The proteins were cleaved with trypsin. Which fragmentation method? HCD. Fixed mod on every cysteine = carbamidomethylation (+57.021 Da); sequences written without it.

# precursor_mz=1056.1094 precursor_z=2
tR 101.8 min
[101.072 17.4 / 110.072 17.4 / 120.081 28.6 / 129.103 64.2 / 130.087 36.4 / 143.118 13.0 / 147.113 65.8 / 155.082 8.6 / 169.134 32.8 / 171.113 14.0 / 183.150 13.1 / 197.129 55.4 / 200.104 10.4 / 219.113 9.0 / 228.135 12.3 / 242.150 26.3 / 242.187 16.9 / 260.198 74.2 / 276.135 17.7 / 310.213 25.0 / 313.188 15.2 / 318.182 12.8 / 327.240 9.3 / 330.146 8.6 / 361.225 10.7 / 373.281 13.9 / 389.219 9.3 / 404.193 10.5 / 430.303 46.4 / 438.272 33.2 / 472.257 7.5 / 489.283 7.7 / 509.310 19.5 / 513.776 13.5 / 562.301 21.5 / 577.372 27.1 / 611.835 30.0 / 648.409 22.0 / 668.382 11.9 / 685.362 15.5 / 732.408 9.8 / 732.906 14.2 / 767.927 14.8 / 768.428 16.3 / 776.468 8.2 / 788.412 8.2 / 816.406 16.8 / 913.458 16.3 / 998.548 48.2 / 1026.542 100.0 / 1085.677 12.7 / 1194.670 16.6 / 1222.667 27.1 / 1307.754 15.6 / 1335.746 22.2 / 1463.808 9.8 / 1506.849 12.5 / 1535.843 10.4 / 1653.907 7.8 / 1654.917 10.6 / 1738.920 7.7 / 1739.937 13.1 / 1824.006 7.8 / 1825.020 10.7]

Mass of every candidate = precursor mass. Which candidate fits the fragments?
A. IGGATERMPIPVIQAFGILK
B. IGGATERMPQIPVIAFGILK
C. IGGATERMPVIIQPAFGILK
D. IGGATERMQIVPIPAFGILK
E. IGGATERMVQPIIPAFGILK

Final answer: A, IGGATERMPIPVIQAFGILK. Matched fragment ions of the b and y series: 24 for A, 15 for B, 15 for C, 14 for D and 14 for E.

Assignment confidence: firm
Assignments:
101.072  imm(Q)
120.081  imm(F)
129.103  y1-H2O+
130.087  y1-NH3+
143.118  a2+
147.113  y1+
169.134  internal PV-CO
171.113  b2+
197.129  internal PV
200.104  internal QA
219.113  internal AF
228.135  b3+
242.150  internal IQ
242.187  y2-H2O+
260.198  y2+
276.135  internal AFG
310.213  internal IPV
313.188  internal IQA
318.182  internal FGI
373.281  y3+
389.219  internal AFGI
404.193  internal QAFG
430.303  y4+
438.272  internal PVIQ
509.310  internal PVIQA
513.776  b10++
562.301  b11++
577.372  y5+
611.835  b12++
648.409  y6+
668.382  b13++
685.362  b7+
732.408  b14++
732.906  b14++ isotope
767.927  b15++
768.428  b15++ isotope
776.468  y7+
788.412  a8+
816.406  b8+
913.458  b9+
998.548  a10+
1026.542  b10+
1085.677  y10+
1194.670  a12+
1222.667  b12+
1307.754  a13+
1335.746  b13+
1463.808  b14+
1738.920  b17+
1739.937  b17+ isotope